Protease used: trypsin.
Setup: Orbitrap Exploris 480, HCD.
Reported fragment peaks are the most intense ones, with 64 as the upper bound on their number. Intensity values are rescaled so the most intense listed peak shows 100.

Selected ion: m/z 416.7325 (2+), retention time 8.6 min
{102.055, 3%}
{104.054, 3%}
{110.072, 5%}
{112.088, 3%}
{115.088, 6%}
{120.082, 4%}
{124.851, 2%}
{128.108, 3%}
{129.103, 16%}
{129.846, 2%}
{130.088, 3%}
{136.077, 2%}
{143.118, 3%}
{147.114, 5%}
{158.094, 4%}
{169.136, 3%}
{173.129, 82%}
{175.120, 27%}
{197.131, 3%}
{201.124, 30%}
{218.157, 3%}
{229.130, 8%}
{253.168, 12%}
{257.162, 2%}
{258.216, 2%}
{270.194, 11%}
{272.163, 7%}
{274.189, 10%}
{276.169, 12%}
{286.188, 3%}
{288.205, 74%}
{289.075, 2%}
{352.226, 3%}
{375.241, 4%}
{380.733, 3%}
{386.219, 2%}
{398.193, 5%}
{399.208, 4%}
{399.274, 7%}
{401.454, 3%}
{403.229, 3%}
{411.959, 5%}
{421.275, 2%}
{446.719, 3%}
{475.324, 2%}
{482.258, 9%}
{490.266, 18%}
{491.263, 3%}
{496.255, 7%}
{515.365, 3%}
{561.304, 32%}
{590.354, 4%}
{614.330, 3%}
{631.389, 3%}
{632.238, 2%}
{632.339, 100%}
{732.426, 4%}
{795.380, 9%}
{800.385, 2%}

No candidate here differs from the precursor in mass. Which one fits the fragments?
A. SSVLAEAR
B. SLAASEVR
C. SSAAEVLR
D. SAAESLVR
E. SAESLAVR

The answer is B, SLAASEVR. Totals of matched b and y ions: 1 for A, 8 for B, 2 for C, 2 for D and 2 for E.

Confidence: 99%
Identified fragments: 175.120 (y1), 274.189 (y2), 403.229 (y3), 490.266 (y4), 561.304 (y5), 632.339 (y6), 201.124 (b2), 272.163 (b3), 158.094 (y1-17), 257.162 (y2-17), 614.330 (y6-18), 173.129 (a2), 102.055 (imm. E), 112.088 (imm. R-17)